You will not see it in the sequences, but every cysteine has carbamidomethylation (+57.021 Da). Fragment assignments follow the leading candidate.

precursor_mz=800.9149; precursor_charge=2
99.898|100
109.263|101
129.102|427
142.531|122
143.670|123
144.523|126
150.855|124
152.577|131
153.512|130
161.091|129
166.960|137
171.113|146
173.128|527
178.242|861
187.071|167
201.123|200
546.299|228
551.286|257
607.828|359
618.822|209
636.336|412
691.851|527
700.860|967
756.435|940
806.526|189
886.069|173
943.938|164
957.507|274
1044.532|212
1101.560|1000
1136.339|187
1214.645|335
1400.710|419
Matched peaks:
y4: 546.299
y6: 756.435
y8: 957.507
y9: 1044.532
y10: 1101.560
y10^2: 551.286
y11: 1214.645
y11^2: 607.828
y12^2: 636.336
y13: 1400.710
y13^2: 700.860
b2: 201.123
y13-H2O^2: 691.851
a2: 173.128
int(GL): 171.113
int(EG): 187.071
Leading candidate: TVEGLGSSNPIENKR
Reliability: 0.99
Modified residues: none | Formula: C66H113N21O25 | Theoretical neutral mass: 1599.8216 Da | Backbone bonds with an ion: 8 of 14 | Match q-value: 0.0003 | Residues whose order the peaks leave open: T1-V2, S8-N9, P10-I11, E12-R15

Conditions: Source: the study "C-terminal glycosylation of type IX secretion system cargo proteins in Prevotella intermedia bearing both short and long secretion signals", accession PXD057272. The sample under study is from Prevotella intermedia ATCC 25611 = DSM 20706. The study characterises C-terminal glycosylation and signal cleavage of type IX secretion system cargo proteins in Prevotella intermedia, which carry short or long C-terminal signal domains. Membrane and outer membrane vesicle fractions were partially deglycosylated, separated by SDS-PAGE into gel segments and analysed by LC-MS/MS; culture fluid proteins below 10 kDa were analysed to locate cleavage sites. Protein digestion was performed with trypsin. Which instrument and fragmentation? Orbitrap Fusion Lumos and HCD.